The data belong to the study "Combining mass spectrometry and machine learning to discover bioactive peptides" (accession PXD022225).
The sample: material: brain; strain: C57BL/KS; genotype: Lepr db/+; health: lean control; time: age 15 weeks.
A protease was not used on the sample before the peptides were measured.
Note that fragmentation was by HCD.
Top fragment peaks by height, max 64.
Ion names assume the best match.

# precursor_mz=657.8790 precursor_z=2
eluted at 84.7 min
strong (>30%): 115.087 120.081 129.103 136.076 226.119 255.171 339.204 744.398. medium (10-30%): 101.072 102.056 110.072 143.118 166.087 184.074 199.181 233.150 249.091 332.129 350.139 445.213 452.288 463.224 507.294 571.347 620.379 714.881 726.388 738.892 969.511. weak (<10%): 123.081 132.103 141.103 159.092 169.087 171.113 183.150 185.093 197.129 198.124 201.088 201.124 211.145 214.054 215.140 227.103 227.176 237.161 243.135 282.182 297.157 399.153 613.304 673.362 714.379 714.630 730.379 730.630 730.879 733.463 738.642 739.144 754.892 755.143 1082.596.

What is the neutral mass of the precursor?
1313.743 Da, i.e. (m/z − 1.00728) × 2.

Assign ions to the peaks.
* 233.150 = y2
* 571.347 = y5
* 249.091 = b2
* 350.139 = b3
* 463.224 = b4
* 673.362 = b6
* 744.398 = b7
* 969.511 = b9
* 1082.596 = b10
* 102.056 = y1-H2O
* 215.140 = y2-H2O
* 185.093 = b2-CH4SO
* 332.129 = b3-H2O
* 445.213 = b4-H2O
* 726.388 = b7-H2O
* 282.182 = int. PLA
* 297.157 = int. APQ
* 339.204 = int. PQL
* 452.288 = int. PQLI
* 507.294 = int. PLAPQ
* 620.379 = int. PLAPQL
* 101.072 = imm(Q)

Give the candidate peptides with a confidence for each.
TM[+15.9949]TLPLAPQLIT (probable)

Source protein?
NADH-ubiquinone oxidoreductase chain 2 (mt-Nd2, P03893), residues 334 to 345.